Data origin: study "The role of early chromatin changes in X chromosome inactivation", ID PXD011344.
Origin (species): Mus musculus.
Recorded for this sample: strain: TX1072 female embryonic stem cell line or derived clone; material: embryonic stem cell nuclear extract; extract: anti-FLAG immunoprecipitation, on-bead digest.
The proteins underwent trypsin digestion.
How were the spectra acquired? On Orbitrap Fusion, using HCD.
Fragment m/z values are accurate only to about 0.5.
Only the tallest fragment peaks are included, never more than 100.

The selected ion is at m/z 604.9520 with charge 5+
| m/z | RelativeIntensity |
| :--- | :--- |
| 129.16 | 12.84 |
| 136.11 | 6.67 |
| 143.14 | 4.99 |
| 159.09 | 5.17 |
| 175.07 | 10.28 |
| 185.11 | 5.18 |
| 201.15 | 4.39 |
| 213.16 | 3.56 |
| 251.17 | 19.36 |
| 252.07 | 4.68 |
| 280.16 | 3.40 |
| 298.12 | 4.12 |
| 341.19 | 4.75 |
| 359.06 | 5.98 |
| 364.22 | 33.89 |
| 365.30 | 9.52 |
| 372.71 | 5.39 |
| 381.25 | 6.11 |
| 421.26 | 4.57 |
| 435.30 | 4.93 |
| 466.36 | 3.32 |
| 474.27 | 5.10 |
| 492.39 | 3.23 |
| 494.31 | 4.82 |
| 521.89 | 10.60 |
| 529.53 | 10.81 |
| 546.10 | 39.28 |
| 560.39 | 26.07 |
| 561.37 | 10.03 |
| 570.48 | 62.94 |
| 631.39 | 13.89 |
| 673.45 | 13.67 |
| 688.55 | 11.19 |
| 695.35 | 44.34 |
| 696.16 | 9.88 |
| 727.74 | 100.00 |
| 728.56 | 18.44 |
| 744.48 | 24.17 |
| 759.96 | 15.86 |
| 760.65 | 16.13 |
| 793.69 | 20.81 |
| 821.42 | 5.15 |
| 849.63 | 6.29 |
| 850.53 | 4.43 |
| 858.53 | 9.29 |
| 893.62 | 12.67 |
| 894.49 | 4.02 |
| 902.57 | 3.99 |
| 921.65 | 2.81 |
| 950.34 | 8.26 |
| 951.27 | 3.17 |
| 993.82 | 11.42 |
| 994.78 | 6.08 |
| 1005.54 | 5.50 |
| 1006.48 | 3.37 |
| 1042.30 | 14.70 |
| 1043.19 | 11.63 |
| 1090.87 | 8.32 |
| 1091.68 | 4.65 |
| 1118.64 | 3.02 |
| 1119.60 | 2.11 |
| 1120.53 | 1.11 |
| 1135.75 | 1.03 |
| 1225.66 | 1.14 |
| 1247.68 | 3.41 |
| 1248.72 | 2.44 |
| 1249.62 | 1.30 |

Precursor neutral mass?
Multiplying (m/z − 1.00728) by 5 gives a neutral mass of 3019.724 Da.

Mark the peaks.
175.07 (y1 +R) | 474.27 (y4 +EAV) | 858.53 (y7 +KQQ) | 1005.54 (y8 +F) | 1118.64 (y9 +L) | 1247.68 (y10 +E) | 688.55 (y11^2 +K) | 793.69 (y13^2 +PL) | 529.53 (y13^3) | 893.62 (y15^2 +AE) | 950.34 (y16^2 +L) | 993.82 (y17^2 +S) | 1042.30 (y18^2 +P) | 695.35 (y18^3) | 1090.87 (y19^2 +P) | 727.74 (y19^3) | 759.96 (y20^3 +P) | 251.17 (b2 +LH) | 364.22 (b3 +I) | 560.39 (b5 +PV) | 673.45 (b6 +I) | 744.48 (b7 +A) | 372.71 (b7^2) | 421.26 (b8^2 +P) | 365.30 (b3+i) | 561.37 (b5+i) | 1006.48 (y8+i) | 1119.60 (y9+i) | 1248.72 (y10+i)

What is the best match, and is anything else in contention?
LHIPVIAPPPSLAEPLKELFKQQEAVR [confident]

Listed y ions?
y1, y4, y7, y8, y9, y10, y11, y13, y15, y16, y17, y18, y19 and y20.

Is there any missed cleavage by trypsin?
2, on the C-terminal side of K17 and K21.